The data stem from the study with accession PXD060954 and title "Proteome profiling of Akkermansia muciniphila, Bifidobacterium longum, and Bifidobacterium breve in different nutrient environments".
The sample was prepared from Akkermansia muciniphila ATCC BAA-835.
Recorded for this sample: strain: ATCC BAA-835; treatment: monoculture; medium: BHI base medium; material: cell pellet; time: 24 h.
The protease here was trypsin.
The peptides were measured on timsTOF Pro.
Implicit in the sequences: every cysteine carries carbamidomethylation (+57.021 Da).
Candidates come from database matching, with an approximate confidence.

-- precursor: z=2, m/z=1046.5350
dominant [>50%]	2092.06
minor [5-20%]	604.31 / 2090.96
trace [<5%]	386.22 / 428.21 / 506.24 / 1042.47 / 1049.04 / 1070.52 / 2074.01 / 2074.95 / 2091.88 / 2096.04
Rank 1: NKFDVPATVLTIEYDPNR
Confidence in the match: 0.60
Precursor neutral mass: 2091.055 Da
Peak labels: {"y3": 386.22, "b5": 604.31, "p": 2092.06}